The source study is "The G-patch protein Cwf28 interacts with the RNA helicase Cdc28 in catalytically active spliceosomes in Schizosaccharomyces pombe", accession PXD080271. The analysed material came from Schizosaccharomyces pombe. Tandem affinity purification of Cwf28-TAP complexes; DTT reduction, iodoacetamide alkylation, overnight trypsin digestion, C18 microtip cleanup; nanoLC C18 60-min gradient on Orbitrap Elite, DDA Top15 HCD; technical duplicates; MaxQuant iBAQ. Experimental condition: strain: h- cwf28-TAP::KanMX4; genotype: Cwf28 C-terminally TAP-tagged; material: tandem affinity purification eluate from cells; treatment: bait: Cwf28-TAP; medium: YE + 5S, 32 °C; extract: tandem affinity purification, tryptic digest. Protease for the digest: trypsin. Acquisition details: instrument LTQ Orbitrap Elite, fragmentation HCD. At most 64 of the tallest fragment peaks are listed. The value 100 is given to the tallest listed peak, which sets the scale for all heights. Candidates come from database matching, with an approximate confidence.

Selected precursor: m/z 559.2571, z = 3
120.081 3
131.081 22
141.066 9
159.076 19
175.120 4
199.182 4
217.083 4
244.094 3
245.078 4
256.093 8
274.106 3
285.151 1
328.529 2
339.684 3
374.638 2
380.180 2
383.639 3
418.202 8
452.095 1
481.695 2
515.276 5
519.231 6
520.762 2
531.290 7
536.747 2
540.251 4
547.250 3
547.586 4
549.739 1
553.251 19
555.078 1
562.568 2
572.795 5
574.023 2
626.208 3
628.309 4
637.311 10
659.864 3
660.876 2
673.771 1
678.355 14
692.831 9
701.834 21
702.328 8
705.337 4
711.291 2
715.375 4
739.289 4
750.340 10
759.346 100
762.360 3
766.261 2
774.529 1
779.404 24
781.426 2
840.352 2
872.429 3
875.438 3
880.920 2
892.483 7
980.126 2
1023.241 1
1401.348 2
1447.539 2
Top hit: GTDEEDHITFINER, very high
Mods: none; Theoretical neutral mass: 1674.7485 Da; Precursor error: +0.6 ppm; Share of listed intensity explained: 78%; Bond coverage: 12 of 13; Protein: Pre-mRNA-splicing factor syf2 (syf2, O59733); Residues: 187-200; Protein's organism: Schizosaccharomyces pombe; Order not fixed by the main ion series: N12-E13
Peak identities:
120.081 3 F immonium
131.081 22 a(2)
141.066 9 b(2)-H2O
159.076 19 b(2)
175.120 4 y(1)
199.182 4 unassigned
217.083 4 internal-TD
244.094 3 internal-NE
245.078 4 internal-DE
256.093 8 b(3)-H2O
274.106 3 b(3)
285.151 1 unassigned
328.529 2 unassigned
339.684 3 y(5)++
374.638 2 unassigned
380.180 2 unassigned
383.639 3 b(7)-H2O++
418.202 8 y(3)
452.095 1 unassigned
481.695 2 unassigned
515.276 5 y(8)++
519.231 6 unassigned
520.762 2 unassigned
531.290 7 y(4)
536.747 2 unassigned
540.251 4 y(13)+++
547.250 3 unassigned
547.586 4 unassigned
549.739 1 unassigned
553.251 19 precursor-H2O+++
555.078 1 unassigned
562.568 2 unassigned
572.795 5 y(9)++
574.023 2 unassigned
626.208 3 unassigned
628.309 4 y(10)-H2O++
637.311 10 y(10)++
659.864 3 unassigned
660.876 2 unassigned
673.771 1 unassigned
678.355 14 y(5)
692.831 9 y(11)-H2O++
701.834 21 y(11)++
702.328 8 unassigned
705.337 4 unassigned
711.291 2 unassigned
715.375 4 unassigned
739.289 4 unassigned
750.340 10 y(12)-H2O++
759.346 100 y(12)++
762.360 3 unassigned
766.261 2 b(7)-H2O
774.529 1 unassigned
779.404 24 y(6)
781.426 2 unassigned
840.352 2 unassigned
872.429 3 unassigned
875.438 3 unassigned
880.920 2 unassigned
892.483 7 y(7)
980.126 2 unassigned
1023.241 1 unassigned
1401.348 2 unassigned
1447.539 2 unassigned